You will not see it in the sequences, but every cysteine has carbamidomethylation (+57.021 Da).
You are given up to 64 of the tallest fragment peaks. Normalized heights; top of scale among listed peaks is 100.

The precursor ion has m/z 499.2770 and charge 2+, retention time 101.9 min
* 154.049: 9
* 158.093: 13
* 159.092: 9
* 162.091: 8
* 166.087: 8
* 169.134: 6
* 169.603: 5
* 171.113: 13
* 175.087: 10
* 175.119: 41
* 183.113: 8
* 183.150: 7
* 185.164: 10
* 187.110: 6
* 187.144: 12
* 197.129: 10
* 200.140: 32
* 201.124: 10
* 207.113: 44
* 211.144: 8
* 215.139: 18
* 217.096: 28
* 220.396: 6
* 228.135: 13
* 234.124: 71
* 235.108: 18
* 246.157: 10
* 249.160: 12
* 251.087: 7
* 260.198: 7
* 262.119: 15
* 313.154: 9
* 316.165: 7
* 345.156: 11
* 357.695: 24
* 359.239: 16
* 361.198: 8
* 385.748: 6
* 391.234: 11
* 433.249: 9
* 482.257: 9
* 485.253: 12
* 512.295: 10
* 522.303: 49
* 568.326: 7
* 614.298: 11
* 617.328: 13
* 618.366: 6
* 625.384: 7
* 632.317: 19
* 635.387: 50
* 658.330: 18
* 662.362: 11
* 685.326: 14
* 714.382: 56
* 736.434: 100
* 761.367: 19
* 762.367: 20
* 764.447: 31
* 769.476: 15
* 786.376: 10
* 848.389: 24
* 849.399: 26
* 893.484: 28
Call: NFTLYLAR
Assignment confidence: 99%
Formula: C47H72N12O12; Calculated monoisotopic mass: 996.5393 Da; Explained intensity: 34%; Backbone bonds with an ion: 6 of 7; Taxon: Aquifex aeolicus; Observed mass: 996.539 Da
Peaks accounted for: [(158.093, "y1-NH3+"), (175.119, "y1+"), (234.124, "a2+"), (246.157, "y2+"), (262.119, "b2+"), (345.156, "b3-H2O+"), (359.239, "y3+"), (433.249, "y7-H2O++"), (522.303, "y4+"), (618.366, "y5-NH3+"), (635.387, "y5+"), (736.434, "y6+")]

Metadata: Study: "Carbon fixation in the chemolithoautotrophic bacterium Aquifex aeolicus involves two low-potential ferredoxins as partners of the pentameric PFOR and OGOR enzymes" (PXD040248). Taxonomy: Aquifex aeolicus. The sample: strain: VF5; material: cells; medium: SME mineral medium with thiosulfate under H2/CO2; time: late exponential phase; extract: total protein extract (5% SDS), S-Trap digestion. Protease: trypsin. Measured on Q Exactive (HCD).